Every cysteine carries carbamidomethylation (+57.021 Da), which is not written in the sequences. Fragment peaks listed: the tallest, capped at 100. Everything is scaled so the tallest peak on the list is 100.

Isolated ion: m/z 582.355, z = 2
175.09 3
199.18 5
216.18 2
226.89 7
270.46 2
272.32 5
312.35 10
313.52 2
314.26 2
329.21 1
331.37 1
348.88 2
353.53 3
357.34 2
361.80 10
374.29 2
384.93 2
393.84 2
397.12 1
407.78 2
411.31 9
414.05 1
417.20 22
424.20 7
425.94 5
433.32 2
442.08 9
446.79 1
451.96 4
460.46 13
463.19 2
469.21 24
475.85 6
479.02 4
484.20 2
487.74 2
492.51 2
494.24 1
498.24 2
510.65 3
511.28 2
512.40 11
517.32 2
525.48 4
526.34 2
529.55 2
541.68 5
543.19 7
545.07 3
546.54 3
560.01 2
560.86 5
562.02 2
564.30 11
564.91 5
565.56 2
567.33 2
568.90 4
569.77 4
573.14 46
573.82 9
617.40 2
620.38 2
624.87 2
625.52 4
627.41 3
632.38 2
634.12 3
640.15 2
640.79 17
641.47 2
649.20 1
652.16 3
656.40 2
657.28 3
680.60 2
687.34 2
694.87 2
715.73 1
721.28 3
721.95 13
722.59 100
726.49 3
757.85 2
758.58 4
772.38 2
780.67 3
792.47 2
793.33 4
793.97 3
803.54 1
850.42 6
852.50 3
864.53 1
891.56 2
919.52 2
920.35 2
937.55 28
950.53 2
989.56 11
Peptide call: LLSQPITVHR
Certainty: 99%
Calculated monoisotopic mass: 1162.6822 Da | Cleavages seen: 8 of 9 | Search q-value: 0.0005 | Observed mass: 1162.695 Da | Residues the ladder does not order: none
Peak labels: y1 = 175.09; y2 = 312.35; y3 = 411.31; y4 = 512.40; y5 = 625.52; y6 = 722.59; y6++ = 361.80; y7 = 850.42; y8 = 937.55; y8++ = 469.21; b4 = 442.08; b8 = 852.50; b9 = 989.56; y8-H2O = 919.52; y8-H2O++ = 460.46; b4-H2O = 424.20; a2 = 199.18; precursor-H2O++ = 573.14; y8-H2O iso1 = 920.35

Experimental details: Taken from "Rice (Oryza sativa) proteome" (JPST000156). The sample was obtained from Oryza sativa. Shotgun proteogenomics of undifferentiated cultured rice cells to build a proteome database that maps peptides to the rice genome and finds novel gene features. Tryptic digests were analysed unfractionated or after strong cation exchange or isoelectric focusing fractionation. The sample: material: undifferentiated cultured cells; extract: tryptic digest; fraction: IEF fraction 5. Digestion: trypsin. The peptides were measured on LTQ Orbitrap. Fragment masses are of low resolution, good to about 0.5 m/z.